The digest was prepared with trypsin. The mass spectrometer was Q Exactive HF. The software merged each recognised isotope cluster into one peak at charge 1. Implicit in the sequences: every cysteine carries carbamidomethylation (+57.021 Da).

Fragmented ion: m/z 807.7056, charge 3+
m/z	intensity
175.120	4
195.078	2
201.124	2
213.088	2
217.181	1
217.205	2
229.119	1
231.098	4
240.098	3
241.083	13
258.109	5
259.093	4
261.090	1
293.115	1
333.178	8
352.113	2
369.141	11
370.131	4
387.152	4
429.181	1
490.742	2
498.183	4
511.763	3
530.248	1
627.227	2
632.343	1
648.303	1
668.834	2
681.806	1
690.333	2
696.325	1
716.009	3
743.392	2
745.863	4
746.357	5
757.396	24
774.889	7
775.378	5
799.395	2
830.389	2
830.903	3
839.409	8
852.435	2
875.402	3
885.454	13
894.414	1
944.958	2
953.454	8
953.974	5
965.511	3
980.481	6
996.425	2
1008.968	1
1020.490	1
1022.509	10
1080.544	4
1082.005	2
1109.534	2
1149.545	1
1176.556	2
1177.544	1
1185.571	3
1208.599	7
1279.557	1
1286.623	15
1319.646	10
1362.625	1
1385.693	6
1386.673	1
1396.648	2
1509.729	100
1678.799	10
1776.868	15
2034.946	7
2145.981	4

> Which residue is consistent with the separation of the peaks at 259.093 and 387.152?
A residue mass of 128.059, that of glutamine (Q), matches the observed gap of 128.059.

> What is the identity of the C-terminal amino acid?
It is arginine (R).

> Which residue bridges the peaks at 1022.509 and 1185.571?
Subtraction gives 163.062, which matches the residue mass of tyrosine (Y) (163.063).

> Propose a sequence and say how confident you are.
EEQEEVEYVTYHQPQQQTR
Confidence in the match: 0.99

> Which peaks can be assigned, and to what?
y6 = 757.396, y10 = 1286.623, y14 = 1776.868, y7 = 885.454, b2-H2O = 241.083, b3-H2O = 369.141, y8 = 1022.509, y15++ = 953.454, y13++ = 839.409, y16 = 2034.946, y12++ = 774.889, y11 = 1385.693, int(EQ) = 258.109, y1 = 175.120, b4-H2O = 498.183, b3 = 387.152, a2 = 231.098, b2 = 259.093, b3-NH3 = 370.131, y17-NH3 = 2145.981, int(EQ-H2O) = 240.098, y9 = 1185.571, y8++ = 511.763, y13-NH3++ = 830.903, b5-H2O = 627.227, y13-H2O++ = 830.389, y15-NH3++ = 944.958, int(VT) = 201.124, y17++ = 1082.005, int(EV) = 229.119, int(EY) = 293.115, y16-H2O++ = 1008.968

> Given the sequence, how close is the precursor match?
Compared with the calculated m/z (807.7033), the error amounts to +2.9 ppm.

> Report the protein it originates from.
Emerin (Emery-Dreifuss muscular dystrophy) (emd, E9QIK0), residues 58 to 76.

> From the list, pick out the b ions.
b2 and b3.

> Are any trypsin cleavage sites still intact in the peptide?
Zero.